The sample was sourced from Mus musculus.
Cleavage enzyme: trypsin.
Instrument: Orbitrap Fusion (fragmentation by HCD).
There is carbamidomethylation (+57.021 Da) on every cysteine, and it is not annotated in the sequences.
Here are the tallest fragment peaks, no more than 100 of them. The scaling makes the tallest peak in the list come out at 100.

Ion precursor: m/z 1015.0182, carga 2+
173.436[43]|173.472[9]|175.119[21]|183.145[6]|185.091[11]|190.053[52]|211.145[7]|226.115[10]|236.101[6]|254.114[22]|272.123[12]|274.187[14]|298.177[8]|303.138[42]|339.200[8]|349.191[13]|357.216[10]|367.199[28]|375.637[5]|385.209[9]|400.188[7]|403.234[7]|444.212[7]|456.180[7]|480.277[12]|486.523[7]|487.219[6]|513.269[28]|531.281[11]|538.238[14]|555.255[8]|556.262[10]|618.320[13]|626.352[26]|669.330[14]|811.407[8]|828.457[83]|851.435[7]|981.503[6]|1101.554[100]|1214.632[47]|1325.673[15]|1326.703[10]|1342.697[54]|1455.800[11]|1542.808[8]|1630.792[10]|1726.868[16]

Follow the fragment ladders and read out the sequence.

Precursor at m/z 1015.0182 and 2+, hence neutral mass 2028.022 Da.

Stepping through the y ions from the C-terminus, beginning from water plus a proton (19.018):
y1 175.119: +156.101 = R
y2 274.187: +99.068 = V
y3 403.234: +129.047 = E
y(n) 531.281: +128.047 = maybe Q, or A + G; order not shown
y(n) 618.320: +87.039 = S
y(n) 828.457: +210.137 = maybe L/I + P; order not shown
y(n) 1101.554: +273.097 = maybe C(+57.02) + L/I, or S + W; order not shown
y(n) 1214.632: +113.078 = L/I
y(n) 1342.697: +128.065 = Q
y(n) 1455.800: +113.103 = L/I
Taking the last y ion from MH+ leaves 573.23 = unidentified residues

b ions: N-terminus first, starting mass one proton (1.007):
b1 190.053: +189.046 = M(+15.99) with the terminal +42.01
b2 303.138: +113.085 = L/I
b3 400.188: +97.050 = P
b4 487.219: +87.031 = S

b 487.219 plus y 1455.800 differs from the neutral mass plus two protons by 87.02 = S

Putting the steps together: [+42.0106]-M[+15.9949]LPSSLQL(273.097 Da)(210.137 Da)S(128.047 Da)EVR. This is not a full sequence. L = Leu or Ile.

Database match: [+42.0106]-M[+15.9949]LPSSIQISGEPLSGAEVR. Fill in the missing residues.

Gap 273.097 -> SGE (273.096)
Gap 210.137 -> PL (210.137)
Gap 128.047 -> GA (128.059)
Calculated mass 2028.020 Da; observed 2028.022 Da.

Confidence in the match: 0.99
Explained peaks: 1101.554: y11; 828.457: y8; 1342.697: y13; 190.053: b1; 1214.632: y12; 303.138: b2; 513.269: y5-18; 626.352: internal-PSSIQI; 254.114: internal-PSS-18; 175.119: y1; 1726.868: y17; 1325.673: y13-17; 274.187: y2; 669.330: b6-18; 618.320: y6; 272.123: internal-PSS; 185.091: internal-PS; 1455.800: y14; 531.281: y5; 385.209: internal-LPSS; 298.177: internal-LPS; 1542.808: y15; 211.145: internal-LP; 403.234: y3; 400.188: b3; 487.219: b4